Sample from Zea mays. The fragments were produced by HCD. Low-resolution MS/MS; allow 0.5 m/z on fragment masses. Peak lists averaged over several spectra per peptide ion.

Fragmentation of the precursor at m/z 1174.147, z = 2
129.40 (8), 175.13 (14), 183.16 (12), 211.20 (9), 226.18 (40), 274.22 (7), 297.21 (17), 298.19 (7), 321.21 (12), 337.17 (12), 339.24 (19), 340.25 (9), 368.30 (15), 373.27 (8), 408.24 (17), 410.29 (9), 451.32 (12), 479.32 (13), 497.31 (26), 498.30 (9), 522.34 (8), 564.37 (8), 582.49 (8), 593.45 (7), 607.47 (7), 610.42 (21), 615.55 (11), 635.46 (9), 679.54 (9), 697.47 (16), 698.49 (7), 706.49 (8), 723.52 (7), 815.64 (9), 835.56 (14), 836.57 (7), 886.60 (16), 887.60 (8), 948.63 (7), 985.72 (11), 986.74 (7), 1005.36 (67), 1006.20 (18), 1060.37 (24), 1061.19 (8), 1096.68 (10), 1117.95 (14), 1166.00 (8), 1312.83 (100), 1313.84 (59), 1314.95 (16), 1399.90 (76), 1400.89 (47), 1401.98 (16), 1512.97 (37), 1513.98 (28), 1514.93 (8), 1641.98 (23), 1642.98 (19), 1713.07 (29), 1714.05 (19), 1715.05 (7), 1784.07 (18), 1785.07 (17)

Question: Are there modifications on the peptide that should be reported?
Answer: None to report.

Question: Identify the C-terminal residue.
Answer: Arginine (R).

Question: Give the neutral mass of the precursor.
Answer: From (m/z − 1.00728) × 2 we get 2346.279 Da.

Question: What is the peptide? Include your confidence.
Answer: LPQPGAAAELSPTEVASILEVVR
ID confidence: high

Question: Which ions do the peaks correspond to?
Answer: 1312.83 -> y(12), 1399.90 -> y(13), 1005.36 -> y(20)^2, 1313.84 -> y(12) isotope, 1400.89 -> y(13) isotope, 1512.97 -> y(14), 1713.07 -> y(16), 1513.98 -> y(14) isotope, 1060.37 -> y(21)-18^2, 1641.98 -> y(15), 1714.05 -> y(16) isotope, 339.24 -> b(3), 1642.98 -> y(15) isotope, 1784.07 -> y(17), 408.24 -> a(4), 1785.07 -> y(17) isotope, 886.60 -> y(8), 175.13 -> y(1), 1117.95 -> y(22)^2, 835.56 -> b(9), 183.16 -> a(2), 321.21 -> b(3)-18, 985.72 -> y(9), 615.55 -> y(5), 1096.68 -> y(10)-18, 211.20 -> b(2), 635.46 -> b(7), 815.64 -> y(7), 1166.00 -> prec-17^2, 373.27 -> y(3), 706.49 -> b(8), 564.37 -> b(6), 887.60 -> y(8) isotope, 607.47 -> a(7), 274.22 -> y(2), 948.63 -> b(10), 836.57 -> b(9) isotope, 986.74 -> y(9) isotope